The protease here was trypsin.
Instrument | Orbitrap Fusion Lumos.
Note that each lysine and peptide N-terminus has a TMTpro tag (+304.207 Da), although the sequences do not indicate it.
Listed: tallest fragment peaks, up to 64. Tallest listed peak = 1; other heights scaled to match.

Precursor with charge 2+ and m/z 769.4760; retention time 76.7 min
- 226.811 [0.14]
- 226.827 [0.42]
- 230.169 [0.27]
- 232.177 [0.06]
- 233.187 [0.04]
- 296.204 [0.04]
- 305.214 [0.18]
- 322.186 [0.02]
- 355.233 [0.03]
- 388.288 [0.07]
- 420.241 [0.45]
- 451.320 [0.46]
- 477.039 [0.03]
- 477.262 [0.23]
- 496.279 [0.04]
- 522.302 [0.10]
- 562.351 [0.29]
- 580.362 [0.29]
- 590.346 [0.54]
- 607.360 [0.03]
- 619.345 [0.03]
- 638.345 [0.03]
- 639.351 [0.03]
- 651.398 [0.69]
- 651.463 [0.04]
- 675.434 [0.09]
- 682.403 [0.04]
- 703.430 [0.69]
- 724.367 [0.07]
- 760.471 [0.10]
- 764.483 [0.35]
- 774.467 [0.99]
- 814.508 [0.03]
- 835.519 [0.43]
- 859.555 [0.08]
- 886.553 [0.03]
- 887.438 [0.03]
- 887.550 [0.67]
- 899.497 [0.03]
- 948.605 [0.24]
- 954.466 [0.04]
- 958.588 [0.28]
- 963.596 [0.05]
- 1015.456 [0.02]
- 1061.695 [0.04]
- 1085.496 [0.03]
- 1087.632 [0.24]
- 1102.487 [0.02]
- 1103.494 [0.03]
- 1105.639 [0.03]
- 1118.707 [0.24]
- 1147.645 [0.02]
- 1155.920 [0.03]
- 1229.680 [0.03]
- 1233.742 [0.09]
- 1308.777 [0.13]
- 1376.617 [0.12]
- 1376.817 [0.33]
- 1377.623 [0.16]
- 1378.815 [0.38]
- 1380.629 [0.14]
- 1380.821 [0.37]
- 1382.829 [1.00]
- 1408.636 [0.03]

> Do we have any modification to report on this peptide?
None.

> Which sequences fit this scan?
1. DGLLAIAEK, almost certain

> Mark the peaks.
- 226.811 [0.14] ?
- 226.827 [0.42] ?
- 230.169 [0.27] ?
- 232.177 [0.06] ?
- 233.187 [0.04] ?
- 296.204 [0.04] ?
- 305.214 [0.18] intact tag
- 322.186 [0.02] ?
- 355.233 [0.03] int. GLLA
- 388.288 [0.07] ?
- 420.241 [0.45] b1
- 451.320 [0.46] y1
- 477.039 [0.03] ?
- 477.262 [0.23] b2
- 496.279 [0.04] ?
- 522.302 [0.10] ?
- 562.351 [0.29] a3
- 580.362 [0.29] y2
- 590.346 [0.54] b3
- 607.360 [0.03] ?
- 619.345 [0.03] ?
- 638.345 [0.03] ?
- 639.351 [0.03] ?
- 651.398 [0.69] y3
- 651.463 [0.04] ?
- 675.434 [0.09] a4
- 682.403 [0.04] ?
- 703.430 [0.69] b4
- 724.367 [0.07] ?
- 760.471 [0.10] parent-H2O++
- 764.483 [0.35] y4
- 774.467 [0.99] b5
- 814.508 [0.03] ?
- 835.519 [0.43] y5
- 859.555 [0.08] a6
- 886.553 [0.03] ?
- 887.438 [0.03] ?
- 887.550 [0.67] b6
- 899.497 [0.03] ?
- 948.605 [0.24] y6
- 954.466 [0.04] ?
- 958.588 [0.28] b7
- 963.596 [0.05] ?
- 1015.456 [0.02] ?
- 1061.695 [0.04] y7
- 1085.496 [0.03] ?
- 1087.632 [0.24] b8
- 1102.487 [0.02] ?
- 1103.494 [0.03] ?
- 1105.639 [0.03] ?
- 1118.707 [0.24] y8
- 1147.645 [0.02] ?
- 1155.920 [0.03] ?
- 1229.680 [0.03] ?
- 1233.742 [0.09] ?
- 1308.777 [0.13] ?
- 1376.617 [0.12] ?
- 1376.817 [0.33] ?
- 1377.623 [0.16] ?
- 1378.815 [0.38] ?
- 1380.629 [0.14] ?
- 1380.821 [0.37] ?
- 1382.829 [1.00] ?
- 1408.636 [0.03] ?

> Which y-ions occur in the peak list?
y1, y2, y3, y4, y5, y6, y7 and y8.

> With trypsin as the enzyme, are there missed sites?
No site was missed.

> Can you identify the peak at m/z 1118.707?
The signal at m/z 1118.707 corresponds to y8, namely the last 8 residues (GLLAIAEK), charge 1+.

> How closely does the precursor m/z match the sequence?
The computed m/z is 769.4759; the error is therefore +0.1 ppm.